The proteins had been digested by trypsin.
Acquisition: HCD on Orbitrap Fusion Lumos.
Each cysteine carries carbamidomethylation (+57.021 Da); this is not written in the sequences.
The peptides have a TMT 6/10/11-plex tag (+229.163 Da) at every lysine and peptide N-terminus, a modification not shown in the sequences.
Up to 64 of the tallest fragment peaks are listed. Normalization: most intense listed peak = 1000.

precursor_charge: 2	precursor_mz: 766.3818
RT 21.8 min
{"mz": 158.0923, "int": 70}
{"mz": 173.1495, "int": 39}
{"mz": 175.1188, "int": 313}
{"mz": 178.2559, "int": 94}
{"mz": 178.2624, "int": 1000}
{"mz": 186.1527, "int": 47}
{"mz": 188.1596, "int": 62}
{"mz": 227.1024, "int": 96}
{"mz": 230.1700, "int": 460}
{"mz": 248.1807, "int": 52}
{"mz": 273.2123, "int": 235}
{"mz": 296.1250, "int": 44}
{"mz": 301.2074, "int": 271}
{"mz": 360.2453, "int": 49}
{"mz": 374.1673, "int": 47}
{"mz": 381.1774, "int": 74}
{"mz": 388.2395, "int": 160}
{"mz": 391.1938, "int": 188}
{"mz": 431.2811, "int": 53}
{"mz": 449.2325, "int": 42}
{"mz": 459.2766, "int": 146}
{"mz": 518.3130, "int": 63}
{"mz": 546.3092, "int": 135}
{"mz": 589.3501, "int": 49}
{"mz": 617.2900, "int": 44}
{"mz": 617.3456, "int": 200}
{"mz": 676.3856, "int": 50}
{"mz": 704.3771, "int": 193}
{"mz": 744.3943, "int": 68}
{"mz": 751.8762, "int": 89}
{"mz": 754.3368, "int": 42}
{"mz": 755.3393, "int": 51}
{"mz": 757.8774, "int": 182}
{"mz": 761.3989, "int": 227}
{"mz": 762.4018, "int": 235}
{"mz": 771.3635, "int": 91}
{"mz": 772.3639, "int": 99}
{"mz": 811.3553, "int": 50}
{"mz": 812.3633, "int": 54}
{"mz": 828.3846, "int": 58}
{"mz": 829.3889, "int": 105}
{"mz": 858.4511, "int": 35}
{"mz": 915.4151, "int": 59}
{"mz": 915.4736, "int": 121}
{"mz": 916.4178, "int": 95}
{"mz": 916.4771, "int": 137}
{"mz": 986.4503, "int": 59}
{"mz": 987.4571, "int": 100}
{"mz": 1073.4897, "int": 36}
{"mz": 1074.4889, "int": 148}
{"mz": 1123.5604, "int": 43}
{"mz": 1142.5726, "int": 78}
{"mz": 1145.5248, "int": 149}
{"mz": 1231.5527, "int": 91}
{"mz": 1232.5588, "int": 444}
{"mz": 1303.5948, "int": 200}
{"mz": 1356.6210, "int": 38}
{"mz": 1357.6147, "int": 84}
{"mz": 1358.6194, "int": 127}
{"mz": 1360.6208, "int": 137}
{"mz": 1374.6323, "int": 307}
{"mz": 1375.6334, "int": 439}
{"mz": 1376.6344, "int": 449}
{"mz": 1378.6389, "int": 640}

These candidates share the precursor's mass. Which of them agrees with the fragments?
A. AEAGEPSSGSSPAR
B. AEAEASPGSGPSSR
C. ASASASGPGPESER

ASASASGPGPESER, candidate C.

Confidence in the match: 0.99
Peaks accounted for: 175.12 y1; 391.19 y3; 617.29 y5; 771.36 y7; 828.38 y8; 915.42 y9; 986.45 y10; 1073.49 y11; 1231.55 y13; 301.21 b1; 388.24 b2; 459.28 b3; 546.31 b4; 617.35 b5; 704.38 b6; 761.40 b7; 858.45 b8; 915.47 b9; 158.09 y1-NH3; 374.17 y3-NH3; 754.34 y7-NH3; 811.36 y8-NH3; 1123.56 b11-H2O; 273.21 a1; 360.25 a2; 431.28 a3; 518.31 a4; 589.35 a5; 676.39 a6; 381.18 int PGPE; 230.17 cleaved tag; 916.48 b9 isotope